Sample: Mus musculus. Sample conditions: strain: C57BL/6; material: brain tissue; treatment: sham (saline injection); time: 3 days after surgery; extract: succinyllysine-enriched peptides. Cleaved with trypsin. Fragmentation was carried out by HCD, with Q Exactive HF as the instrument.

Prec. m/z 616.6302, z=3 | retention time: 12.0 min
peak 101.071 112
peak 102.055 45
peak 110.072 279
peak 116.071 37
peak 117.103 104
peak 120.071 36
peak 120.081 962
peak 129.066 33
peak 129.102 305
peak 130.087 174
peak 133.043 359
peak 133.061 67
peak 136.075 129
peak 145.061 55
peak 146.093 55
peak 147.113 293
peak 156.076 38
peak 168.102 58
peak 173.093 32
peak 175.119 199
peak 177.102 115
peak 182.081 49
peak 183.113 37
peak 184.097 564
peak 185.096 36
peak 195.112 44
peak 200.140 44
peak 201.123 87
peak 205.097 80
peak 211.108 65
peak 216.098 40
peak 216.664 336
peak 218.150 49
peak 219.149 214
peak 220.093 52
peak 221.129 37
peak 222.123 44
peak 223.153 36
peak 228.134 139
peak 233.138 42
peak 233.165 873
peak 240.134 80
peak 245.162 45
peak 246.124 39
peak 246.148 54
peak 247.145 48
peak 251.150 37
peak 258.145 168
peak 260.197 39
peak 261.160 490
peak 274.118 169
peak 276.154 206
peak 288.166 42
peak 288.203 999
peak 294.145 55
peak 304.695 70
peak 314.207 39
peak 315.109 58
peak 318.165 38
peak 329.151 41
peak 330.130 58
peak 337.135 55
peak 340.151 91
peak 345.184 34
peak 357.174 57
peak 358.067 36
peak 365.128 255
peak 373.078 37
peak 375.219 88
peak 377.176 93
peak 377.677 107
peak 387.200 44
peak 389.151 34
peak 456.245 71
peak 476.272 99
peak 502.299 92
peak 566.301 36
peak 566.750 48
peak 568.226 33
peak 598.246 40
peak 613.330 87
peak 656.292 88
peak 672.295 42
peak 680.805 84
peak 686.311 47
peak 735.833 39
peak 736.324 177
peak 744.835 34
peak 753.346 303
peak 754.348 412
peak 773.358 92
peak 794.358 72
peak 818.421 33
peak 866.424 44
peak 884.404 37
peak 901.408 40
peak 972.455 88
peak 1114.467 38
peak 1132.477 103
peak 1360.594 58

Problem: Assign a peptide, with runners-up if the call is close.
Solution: IFVQK(+100.02)C(+57.02)AQC(+57.02)HTVEK (confidence 0.99)

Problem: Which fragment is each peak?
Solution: y1 = 147.11; y2 = 276.15; y3 = 375.22; y4 = 476.27; y5 = 613.33; y6 = 773.36; y7 = 901.41; y8 = 972.46; y9 = 1132.48; y9++ = 566.75; y10 = 1360.59; y10++ = 680.81; y11++ = 744.84; y12++ = 794.36; b2 = 261.16; y1-H2O = 129.10; y1-NH3 = 130.09; y2-H2O = 258.15; y7-NH3 = 884.40; y9-H2O = 1114.47; y10-NH3++ = 672.30; y11-H2O++ = 735.83; y11-NH3++ = 736.32; a2 = 233.17; int(VQK(+100.02)) = 456.25; Imm-Q = 101.07; Imm-E = 102.06; Imm-H = 110.07; Imm-F = 120.08; Imm-C(cam) = 133.04
Apparently also in the isolation window: GFC(+57.02)LPPHC(+57.02)SR (2+), giving y1 = 175.12; b2 = 205.10; b3 = 365.13; y5 = 656.29; y6 = 753.35; y7 = 866.42